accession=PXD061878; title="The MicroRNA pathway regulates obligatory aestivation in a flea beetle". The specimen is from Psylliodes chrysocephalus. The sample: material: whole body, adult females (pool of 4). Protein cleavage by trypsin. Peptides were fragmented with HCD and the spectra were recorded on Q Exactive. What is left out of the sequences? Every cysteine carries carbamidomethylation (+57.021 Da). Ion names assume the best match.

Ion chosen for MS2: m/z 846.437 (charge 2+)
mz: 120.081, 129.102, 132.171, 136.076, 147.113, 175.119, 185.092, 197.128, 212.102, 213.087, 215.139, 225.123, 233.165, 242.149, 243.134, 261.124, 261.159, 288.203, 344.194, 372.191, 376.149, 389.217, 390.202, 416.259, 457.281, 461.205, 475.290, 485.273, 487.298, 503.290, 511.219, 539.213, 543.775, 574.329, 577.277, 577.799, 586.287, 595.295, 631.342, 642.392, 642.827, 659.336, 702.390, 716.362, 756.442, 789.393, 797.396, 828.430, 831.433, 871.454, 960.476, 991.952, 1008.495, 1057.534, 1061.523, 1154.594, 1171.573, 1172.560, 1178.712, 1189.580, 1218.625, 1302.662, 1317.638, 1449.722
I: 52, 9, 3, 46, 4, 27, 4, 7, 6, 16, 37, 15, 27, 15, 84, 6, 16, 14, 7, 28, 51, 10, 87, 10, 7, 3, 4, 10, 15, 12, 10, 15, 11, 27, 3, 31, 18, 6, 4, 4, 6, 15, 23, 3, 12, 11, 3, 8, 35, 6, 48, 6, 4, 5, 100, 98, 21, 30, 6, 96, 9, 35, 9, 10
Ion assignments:
immonium F	120.081
y_1+	175.119
a_2+	215.139
b_2-H2O+	225.123
internal LF-CO	233.165
internal IQ	242.149
b_2+	243.134
internal LF	261.159
y_2+	288.203
b_3-H2O+	372.191
internal FIQ	389.217
b_3+	390.202
y_3+	416.259
a_4+	475.290
b_4-H2O+	485.273
y_4+	487.298
b_4+	503.290
y_5+	574.329
y_10-H2O++	586.287
y_10++	595.295
b_5+	631.342
y_11-H2O++	642.827
y_6+	702.390
y_12-H2O++	716.362
y_7+	831.433
y_8+	960.476
y_9+	1061.523
y_10-H2O+	1171.573
y_10-NH3+	1172.560
y_10+	1189.580
y_11+	1302.662
y_12+	1449.722
Possible identities: {"ELFIQTEEQSAQLR": 0.99}
Modified residues: none
Elemental formula: C73H118N20O26
Theoretical neutral mass: 1690.8526 Da
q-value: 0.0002
Protein: OPA3-like protein (PSYICH_LOCUS10877, A0A9P0D326)
Position in protein: 129-142
Precursor neutral mass: 1690.859 Da
Likely interfering peptide: DPYYPWDNPELKR (2+, m/z 846.91): b_2+ 213.087, b_3+ 376.149, b_4+ 539.213, y_5+ 642.392, y_9+ 1154.594